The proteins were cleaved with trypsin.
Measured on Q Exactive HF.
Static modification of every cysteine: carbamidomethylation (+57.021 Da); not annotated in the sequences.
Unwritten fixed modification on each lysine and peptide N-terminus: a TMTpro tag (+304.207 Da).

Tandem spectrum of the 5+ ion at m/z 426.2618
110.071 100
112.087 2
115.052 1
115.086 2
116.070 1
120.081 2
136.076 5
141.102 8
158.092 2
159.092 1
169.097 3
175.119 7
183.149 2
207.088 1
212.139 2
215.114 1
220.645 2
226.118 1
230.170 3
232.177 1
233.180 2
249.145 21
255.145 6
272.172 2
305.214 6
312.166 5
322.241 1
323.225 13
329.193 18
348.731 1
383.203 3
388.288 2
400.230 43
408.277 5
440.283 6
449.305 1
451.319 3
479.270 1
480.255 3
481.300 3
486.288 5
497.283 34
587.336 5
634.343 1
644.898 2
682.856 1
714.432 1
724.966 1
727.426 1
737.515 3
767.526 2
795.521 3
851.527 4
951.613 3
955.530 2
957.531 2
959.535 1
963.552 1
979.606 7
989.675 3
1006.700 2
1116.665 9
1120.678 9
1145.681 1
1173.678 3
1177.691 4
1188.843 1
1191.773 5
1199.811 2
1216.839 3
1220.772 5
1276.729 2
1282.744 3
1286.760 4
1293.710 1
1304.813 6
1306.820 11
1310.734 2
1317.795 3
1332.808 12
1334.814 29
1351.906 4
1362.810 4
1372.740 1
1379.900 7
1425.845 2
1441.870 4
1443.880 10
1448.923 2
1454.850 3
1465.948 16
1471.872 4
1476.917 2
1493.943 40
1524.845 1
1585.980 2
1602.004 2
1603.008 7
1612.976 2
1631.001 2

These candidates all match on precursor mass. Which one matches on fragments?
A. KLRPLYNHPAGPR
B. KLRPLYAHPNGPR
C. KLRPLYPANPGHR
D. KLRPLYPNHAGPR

The answer is A.

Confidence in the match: 0.99
Labelled peaks: H immonium = 110.071, y4 = 400.230, b7 = 1493.943, y5 = 497.283, y5 2+ = 249.145, y3 = 329.193, a7 = 1465.948, internal PA-CO = 141.102, y1 = 175.119, b6 = 1379.900, a8 = 1603.008, tag ion = 305.214, y2-NH3 = 255.145, Y immonium = 136.076, y3-NH3 = 312.166, a6 = 1351.906, y4-NH3 = 383.203, b1 = 737.515, b3-NH3 = 989.675, internal PA = 169.097, y5-NH3 = 480.255, b5 = 1216.839, b8 = 1631.001, b5-NH3 = 1199.811, b7-NH3 = 1476.917, b3 = 1006.700, y1-NH3 = 158.092, R-NH3 immonium = 112.087, y2 = 272.172, a5 = 1188.843, internal PAG = 226.118, y6 = 634.343